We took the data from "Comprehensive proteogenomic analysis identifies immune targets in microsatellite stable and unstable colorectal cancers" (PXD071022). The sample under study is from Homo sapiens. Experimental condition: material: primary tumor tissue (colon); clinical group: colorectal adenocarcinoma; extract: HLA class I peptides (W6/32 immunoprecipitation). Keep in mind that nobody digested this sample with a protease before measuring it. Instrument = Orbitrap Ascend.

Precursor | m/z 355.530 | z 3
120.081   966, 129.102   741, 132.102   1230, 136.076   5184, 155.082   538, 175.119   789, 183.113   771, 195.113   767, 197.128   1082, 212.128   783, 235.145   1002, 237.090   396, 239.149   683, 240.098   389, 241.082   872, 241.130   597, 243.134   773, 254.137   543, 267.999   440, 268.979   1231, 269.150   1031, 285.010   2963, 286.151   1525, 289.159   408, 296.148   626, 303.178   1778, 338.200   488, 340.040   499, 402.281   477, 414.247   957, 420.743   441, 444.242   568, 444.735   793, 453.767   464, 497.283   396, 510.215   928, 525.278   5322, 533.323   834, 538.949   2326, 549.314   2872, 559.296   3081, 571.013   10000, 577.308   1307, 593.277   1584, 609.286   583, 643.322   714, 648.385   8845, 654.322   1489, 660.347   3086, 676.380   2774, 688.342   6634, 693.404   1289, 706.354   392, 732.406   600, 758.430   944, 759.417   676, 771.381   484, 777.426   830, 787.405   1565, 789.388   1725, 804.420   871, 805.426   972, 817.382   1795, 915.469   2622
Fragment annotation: 132.10 is y1 | 286.15 is b2 | 414.25 is b3 | 577.31 is b4 | 289.16 is b4^2+ | 676.38 is b5 | 243.13 is y2-H2O | 559.30 is b4-H2O | 787.41 is b6-NH3 | 915.47 is b7-H2O | 549.31 is a4 | 648.39 is a5 | 136.08 is imm Y
Peptide candidates: {"REKYVQEL": "99%"}
Modified residues: none | Share of listed intensity explained: 33% | Backbone bonds with an ion: 5 of 7 | Protein: Nuclear mitotic apparatus protein 1 (NUMA1, Q14980) | Protein positions: 1473-1480 | Species: Homo sapiens